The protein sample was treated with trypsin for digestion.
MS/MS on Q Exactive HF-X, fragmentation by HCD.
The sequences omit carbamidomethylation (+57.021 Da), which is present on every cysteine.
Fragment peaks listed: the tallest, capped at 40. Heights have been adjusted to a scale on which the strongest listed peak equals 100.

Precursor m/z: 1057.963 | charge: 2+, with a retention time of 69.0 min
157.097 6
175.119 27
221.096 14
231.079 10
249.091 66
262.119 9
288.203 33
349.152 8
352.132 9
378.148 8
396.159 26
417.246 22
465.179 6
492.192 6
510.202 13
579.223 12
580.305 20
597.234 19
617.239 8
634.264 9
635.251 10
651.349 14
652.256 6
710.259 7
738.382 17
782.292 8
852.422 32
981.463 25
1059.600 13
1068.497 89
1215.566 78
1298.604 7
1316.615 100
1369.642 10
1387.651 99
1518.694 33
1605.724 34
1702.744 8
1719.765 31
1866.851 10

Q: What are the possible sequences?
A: M(+15.99)TFNSMATFSENSAYELR (99%)

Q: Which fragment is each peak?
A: 1316.615 -> y11 | 1387.651 -> y12 | 1068.497 -> y9 | 1215.566 -> y10 | 249.091 -> b2 | 1605.724 -> y14 | 1518.694 -> y13 | 288.203 -> y2 | 852.422 -> y7 | 1719.765 -> y15 | 175.119 -> y1 | 396.159 -> b3 | 981.463 -> y8 | 417.246 -> y3 | 580.305 -> y4 | 597.234 -> b5 | 738.382 -> y6 | 651.349 -> y5 | 221.096 -> a2 | 510.202 -> b4 | 579.223 -> b5-H2O | 1866.851 -> y16 | 1369.642 -> y12-H2O | 231.079 -> b2-H2O | 262.119 -> FN internal | 1702.744 -> y15-NH3 | 349.152 -> FNS internal | 378.148 -> b3-H2O | 782.292 -> b7-NH3 | 710.259 -> b6-H2O | 1298.604 -> y11-H2O | 492.192 -> b4-H2O

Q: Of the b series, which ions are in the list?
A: b2, b3, b4 and b5.

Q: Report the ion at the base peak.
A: The peak at m/z 1316.615 is the ion y11, which here means the last 11 residues (TFSENSAYELR), charge 1+.

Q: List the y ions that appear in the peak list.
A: y1, y2, y3, y4, y5, y6, y7, y8, y9, y10, y11, y12, y13, y14, y15 and y16.

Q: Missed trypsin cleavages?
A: None were missed.